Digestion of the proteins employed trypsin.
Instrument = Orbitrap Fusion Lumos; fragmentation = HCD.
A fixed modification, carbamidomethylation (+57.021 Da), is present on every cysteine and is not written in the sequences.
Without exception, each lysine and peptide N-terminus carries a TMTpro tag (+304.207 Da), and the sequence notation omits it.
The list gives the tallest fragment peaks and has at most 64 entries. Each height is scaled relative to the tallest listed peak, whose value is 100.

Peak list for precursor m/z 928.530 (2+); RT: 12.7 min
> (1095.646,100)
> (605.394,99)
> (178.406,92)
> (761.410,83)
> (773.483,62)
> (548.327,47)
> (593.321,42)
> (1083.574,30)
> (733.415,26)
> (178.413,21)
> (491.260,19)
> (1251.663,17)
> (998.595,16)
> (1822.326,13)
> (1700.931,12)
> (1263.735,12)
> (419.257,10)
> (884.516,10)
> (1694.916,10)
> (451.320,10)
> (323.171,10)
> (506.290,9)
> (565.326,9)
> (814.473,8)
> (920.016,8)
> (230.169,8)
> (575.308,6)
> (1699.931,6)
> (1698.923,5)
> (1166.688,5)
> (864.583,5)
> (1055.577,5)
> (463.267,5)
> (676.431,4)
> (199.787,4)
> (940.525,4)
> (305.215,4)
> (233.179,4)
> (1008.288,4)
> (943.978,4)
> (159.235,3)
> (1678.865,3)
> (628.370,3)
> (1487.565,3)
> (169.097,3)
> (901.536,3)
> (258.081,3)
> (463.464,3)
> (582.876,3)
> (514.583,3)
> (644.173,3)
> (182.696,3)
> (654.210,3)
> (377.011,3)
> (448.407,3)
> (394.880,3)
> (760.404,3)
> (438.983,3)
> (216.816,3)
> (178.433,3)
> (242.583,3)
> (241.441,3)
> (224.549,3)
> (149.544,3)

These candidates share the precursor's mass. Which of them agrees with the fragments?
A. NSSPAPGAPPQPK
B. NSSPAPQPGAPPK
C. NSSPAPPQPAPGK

C, peptide NSSPAPPQPAPGK.

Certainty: very strong, 99%
Assigned peaks:
- 451.320: y1
- 605.394: y3
- 676.431: y4
- 773.483: y5
- 901.536: y6
- 998.595: y7
- 1095.646: y8
- 548.327: y8++
- 1166.688: y9
- 1263.735: y10
- 419.257: b1
- 506.290: b2
- 593.321: b3
- 761.410: b5
- 1083.574: b8
- 1251.663: b10
- 884.516: y6-NH3
- 575.308: b3-H2O
- 565.326: a3
- 733.415: a5
- 1055.577: a8
- 920.016: p-NH3++
- 169.097: internal PA
- 323.171: internal PPQ
- 491.260: internal PAPPQ
- 305.215: cleaved tag